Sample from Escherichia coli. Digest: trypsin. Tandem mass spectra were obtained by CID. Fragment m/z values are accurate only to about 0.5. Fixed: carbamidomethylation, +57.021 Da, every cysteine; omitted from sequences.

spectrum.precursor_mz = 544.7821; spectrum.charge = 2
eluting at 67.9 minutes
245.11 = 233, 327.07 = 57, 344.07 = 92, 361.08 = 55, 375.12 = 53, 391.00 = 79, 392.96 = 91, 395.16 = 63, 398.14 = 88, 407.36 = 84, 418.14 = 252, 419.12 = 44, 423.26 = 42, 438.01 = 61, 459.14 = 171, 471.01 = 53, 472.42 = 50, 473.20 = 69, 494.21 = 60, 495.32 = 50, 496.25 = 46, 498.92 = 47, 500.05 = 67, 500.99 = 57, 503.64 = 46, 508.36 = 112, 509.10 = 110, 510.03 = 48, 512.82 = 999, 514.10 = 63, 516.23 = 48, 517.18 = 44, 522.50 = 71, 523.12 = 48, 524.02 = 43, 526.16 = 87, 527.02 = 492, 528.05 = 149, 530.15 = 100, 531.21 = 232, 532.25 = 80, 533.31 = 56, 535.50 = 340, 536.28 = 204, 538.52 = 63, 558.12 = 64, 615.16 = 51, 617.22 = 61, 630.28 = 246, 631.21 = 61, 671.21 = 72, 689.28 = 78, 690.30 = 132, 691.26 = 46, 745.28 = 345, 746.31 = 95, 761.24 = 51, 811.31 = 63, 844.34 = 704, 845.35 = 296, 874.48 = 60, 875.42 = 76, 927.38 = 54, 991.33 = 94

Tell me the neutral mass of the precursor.
Applying (m/z − 1.00728) × 2 yields 1087.550 Da.

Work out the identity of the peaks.
b2 245.11, b3 344.07, y2 361.08, y3 418.14, y3 iso1 419.12, b4 459.14, y4-NH3 514.10, a5 530.15, y4 531.21, y4 iso1 532.25, parent-H2O²⁺ 535.50, b5 558.12, y5 630.28, y5 iso1 631.21, b6 671.21, y6 745.28, y6 iso1 746.31, y7 844.34, y7 iso1 845.35, y8 991.33

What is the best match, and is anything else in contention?
PM[Oxidation]VDVIGWR
Confidence: 98%
Other contenders: none in contention